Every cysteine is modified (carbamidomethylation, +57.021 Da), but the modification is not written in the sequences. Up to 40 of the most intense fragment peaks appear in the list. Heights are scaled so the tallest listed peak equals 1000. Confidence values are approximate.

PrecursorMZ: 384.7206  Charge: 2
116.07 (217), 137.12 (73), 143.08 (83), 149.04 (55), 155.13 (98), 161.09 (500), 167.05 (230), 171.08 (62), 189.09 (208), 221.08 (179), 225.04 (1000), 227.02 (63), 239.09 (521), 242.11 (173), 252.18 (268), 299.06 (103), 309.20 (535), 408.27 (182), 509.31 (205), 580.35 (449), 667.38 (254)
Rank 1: TSATVGPK[+8.0142]
Certainty: confident
Modifications: a heavy SILAC label on K8
Theoretical neutral mass: 767.4269 Da
Explained intensity: 55%
Protein: Histone H2AX (H2AX, P16104)
Residues: 121-128
Taxon: Homo sapiens
Order not shown by the fragments: none
Marked peaks: y1-H2O (137.12), y1 (155.13), a2 (161.09), b2-H2O (171.08), b2 (189.09), b3-H2O (242.11), y2 (252.18), y3 (309.20), y4 (408.27), y5 (509.31), y6 (580.35), y7 (667.38)

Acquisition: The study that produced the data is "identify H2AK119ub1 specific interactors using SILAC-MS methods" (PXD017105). The sample comes from Homo sapiens. Experimental condition: strain: HEK293T; material: nuclear extract pull-down; extract: mononucleosome pull-down, in-gel digest; bait: H2AK119ub1 mononucleosome and unmodified H2A mononucleosome mixed. The proteins were cleaved with trypsin. Instrument: Q Exactive, HCD.